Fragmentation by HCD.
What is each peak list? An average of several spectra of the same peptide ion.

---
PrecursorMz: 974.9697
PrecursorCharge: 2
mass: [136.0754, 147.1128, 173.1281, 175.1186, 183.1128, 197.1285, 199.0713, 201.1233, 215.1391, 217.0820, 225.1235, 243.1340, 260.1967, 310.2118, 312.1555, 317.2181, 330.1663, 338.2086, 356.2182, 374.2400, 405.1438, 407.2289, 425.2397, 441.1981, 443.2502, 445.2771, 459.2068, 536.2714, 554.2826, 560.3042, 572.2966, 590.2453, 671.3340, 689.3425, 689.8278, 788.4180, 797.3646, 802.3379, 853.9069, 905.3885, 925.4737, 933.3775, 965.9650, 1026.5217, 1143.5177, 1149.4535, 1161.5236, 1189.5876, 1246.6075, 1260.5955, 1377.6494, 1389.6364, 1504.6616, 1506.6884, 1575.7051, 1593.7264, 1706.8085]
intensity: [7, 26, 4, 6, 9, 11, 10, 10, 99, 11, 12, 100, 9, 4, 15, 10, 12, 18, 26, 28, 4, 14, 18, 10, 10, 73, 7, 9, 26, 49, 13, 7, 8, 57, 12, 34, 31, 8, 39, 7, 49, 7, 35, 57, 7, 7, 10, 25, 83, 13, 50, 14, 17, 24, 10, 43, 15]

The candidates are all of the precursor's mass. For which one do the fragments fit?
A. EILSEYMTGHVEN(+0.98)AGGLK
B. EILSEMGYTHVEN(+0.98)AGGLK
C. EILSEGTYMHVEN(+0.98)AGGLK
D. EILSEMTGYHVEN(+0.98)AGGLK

EILSEMGYTHVEN(+0.98)AGGLK (B). The b and y ion matches total 24 for A, 27 for B, 24 for C and 25 for D.

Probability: 99%
What each peak is: imm(Y) = 136.0754 | y1 = 147.1128 | internal LS-CO = 173.1281 | internal LS-H2O = 183.1128 | internal SE-H2O = 199.0713 | internal LS = 201.1233 | a2 = 215.1391 | internal SE = 217.0820 | b2-H2O = 225.1235 | b2 = 243.1340 | y2 = 260.1967 | internal LSE-H2O = 312.1555 | y3 = 317.2181 | internal LSE = 330.1663 | b3-H2O = 338.2086 | b3 = 356.2182 | y4 = 374.2400 | internal SEMG = 405.1438 | b4-H2O = 425.2397 | b4 = 443.2502 | y5 = 445.2771 | b5-H2O = 554.2826 | y6 = 560.3042 | b5 = 572.2966 | y7-H2O = 671.3340 | y7 = 689.3425 | y8 = 788.4180 | y15++ = 797.3646 | y16++ = 853.9069 | y9 = 925.4737 | parent-H2O++ = 965.9650 | y10 = 1026.5217 | b10-H2O = 1143.5177 | b10 = 1161.5236 | y11 = 1189.5876 | y12 = 1246.6075 | b11 = 1260.5955 | y13 = 1377.6494 | b12 = 1389.6364 | b13 = 1504.6616 | y14 = 1506.6884 | b14 = 1575.7051 | y15 = 1593.7264 | y16 = 1706.8085